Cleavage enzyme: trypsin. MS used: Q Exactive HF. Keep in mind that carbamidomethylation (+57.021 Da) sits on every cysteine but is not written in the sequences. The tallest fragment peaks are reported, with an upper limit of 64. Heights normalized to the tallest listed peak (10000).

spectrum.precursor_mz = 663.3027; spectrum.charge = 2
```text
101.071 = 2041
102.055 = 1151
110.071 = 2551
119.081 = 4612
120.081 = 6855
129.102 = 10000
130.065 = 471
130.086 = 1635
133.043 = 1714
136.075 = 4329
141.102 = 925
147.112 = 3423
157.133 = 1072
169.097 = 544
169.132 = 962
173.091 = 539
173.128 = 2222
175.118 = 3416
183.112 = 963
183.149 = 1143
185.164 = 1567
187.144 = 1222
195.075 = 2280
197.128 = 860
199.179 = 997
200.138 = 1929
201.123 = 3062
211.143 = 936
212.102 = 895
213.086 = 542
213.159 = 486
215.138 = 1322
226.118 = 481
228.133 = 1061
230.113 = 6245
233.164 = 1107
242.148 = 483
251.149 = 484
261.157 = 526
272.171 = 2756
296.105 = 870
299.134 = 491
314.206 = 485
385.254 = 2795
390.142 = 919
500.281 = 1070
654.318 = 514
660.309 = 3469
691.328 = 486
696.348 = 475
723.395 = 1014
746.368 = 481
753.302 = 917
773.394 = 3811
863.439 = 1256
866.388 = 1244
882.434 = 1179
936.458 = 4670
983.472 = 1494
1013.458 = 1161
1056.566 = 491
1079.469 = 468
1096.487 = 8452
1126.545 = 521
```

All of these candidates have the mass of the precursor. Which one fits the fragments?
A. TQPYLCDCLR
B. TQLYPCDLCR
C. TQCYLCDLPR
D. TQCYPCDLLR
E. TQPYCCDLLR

Which one? C, TQCYLCDLPR.

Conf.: 0.99
Matched peaks: 175.118 [y1] | 272.171 [y2] | 385.254 [y3] | 500.281 [y4] | 660.309 [y5] | 773.394 [y6] | 936.458 [y7] | 1096.487 [y8] | 230.113 [b2] | 390.142 [b3] | 1079.469 [y8-17] | 212.102 [b2-18] | 213.086 [b2-17] | 101.071 [imm. Q] | 133.043 [imm. C(cam)] | 136.075 [imm. Y]